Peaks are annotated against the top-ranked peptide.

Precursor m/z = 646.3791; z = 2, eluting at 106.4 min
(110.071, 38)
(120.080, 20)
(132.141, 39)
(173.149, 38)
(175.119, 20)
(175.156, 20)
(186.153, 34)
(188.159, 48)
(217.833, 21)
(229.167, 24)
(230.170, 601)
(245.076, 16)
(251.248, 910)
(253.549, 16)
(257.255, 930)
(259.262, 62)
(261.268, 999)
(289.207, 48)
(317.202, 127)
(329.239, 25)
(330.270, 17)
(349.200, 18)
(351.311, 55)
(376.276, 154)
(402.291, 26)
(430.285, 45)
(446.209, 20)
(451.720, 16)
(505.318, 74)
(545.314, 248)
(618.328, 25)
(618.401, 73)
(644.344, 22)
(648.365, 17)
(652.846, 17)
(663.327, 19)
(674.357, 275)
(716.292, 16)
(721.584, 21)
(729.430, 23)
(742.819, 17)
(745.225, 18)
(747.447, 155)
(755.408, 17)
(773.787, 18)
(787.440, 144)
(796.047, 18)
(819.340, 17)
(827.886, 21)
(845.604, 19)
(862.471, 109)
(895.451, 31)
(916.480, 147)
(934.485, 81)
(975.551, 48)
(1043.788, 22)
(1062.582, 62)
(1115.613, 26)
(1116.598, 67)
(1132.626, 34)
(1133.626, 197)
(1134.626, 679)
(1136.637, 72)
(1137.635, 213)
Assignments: 230.170 = intact tag; 674.357 = b4; 545.314 = b3; 747.447 = y4; 376.276 = y1; 916.480 = b6; 787.440 = b5; 317.202 = b1; 862.471 = y5; 505.318 = y2; 618.401 = y3; 289.207 = a1; 975.551 = y6; 430.285 = b2; 402.291 = a2; 729.430 = y4-H2O
Matches: {"[+229.1629]-SIDELEK[+229.1629]": "65%", "[+229.1629]-SLDELEK[+229.1629]": "35%"}
The I/L forms fit the peaks equally well.
Precursor neutral mass: 1290.744 Da

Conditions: The sample was prepared from Mytilus galloprovincialis. Enzyme used for proteolysis: trypsin. Instrument used: LTQ Orbitrap Elite.